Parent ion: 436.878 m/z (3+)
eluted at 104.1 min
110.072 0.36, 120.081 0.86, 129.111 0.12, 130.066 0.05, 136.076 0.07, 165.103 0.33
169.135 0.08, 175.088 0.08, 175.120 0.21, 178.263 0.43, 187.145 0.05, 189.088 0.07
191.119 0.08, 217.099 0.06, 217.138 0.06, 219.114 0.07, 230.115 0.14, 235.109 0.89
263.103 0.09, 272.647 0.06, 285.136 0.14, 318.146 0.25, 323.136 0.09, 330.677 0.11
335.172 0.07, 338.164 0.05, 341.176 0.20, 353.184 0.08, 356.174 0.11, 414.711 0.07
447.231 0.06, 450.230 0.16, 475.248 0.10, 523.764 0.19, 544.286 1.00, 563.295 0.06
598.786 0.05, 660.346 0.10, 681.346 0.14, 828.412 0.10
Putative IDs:
1) DFFAFHPQGSR (99%)
PTMs: none
Formula: C61H81N17O16
Calculated monoisotopic mass: 1307.6047 Da
Intensity explained: 66%
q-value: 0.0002
Order taken from the database: D1-F2, Q8-S10
Peak assignments:
544.286 → y5
235.109 → a2
120.081 → Imm-F
110.072 → Imm-H
175.120 → y1
341.176 → y6^2
523.764 → y9^2
450.230 → y8^2
681.346 → y6
285.136 → internal FH
356.174 → internal AFH
828.412 → y7
263.103 → b2
191.119 → internal FA-CO
414.711 → y7^2
219.114 → internal FA
272.647 → y5^2
447.231 → y4

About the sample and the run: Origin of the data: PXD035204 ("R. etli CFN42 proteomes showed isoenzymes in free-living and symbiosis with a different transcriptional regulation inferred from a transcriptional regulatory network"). Sample: Rhizobium etli CFN 42. The sample: strain: CFN42; material: bacteroids from root nodules; setting: symbiosis with Phaseolus vulgaris; time: 18 days post-inoculation. enzyme=trypsin. Run on LTQ, fragmented with HCD.